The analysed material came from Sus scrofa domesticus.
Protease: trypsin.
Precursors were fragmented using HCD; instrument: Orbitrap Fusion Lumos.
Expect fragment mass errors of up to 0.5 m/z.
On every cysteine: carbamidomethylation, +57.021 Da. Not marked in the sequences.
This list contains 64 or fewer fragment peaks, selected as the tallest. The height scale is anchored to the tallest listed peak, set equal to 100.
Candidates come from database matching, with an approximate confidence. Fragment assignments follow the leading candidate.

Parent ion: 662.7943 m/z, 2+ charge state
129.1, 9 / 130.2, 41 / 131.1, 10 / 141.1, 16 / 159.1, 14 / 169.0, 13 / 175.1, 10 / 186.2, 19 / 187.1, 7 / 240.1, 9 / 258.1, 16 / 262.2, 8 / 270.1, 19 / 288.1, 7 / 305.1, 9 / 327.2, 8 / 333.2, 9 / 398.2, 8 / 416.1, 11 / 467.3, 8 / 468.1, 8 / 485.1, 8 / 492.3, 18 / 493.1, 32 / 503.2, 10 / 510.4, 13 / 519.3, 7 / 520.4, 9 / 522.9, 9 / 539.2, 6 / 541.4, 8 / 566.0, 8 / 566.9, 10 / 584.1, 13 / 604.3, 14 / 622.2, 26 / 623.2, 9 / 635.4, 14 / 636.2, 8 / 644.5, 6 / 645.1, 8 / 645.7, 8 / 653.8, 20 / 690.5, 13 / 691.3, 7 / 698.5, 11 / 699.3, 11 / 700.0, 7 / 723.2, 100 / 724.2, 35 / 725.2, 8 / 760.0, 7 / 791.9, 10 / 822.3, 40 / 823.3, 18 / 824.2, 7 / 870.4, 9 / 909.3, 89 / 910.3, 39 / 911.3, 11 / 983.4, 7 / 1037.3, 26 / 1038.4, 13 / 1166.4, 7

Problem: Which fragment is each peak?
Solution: 141.1: b2-H2O+; 159.1: b2+; 175.1: y1+; 262.2: y2+; 270.1: b3-H2O+; 288.1: b3+; 333.2: y3+; 398.2: b4-H2O+; 416.1: b4+; 485.1: b5-H2O+; 493.1: y4+; 503.2: b5+; 519.3: y9++; 584.1: b6-H2O+ or y10++; 622.2: y5+; 623.2: y5+ isotope; 653.8: p-H2O++; 723.2: y6+; 724.2: y6+ isotope; 822.3: y7+; 823.3: y7+ isotope; 909.3: y8+; 910.3: y8+ isotope; 1037.3: y9+; 1038.4: y9+ isotope; 1166.4: y10+

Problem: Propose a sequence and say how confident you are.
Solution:
1. GTEQSVTECASR (high)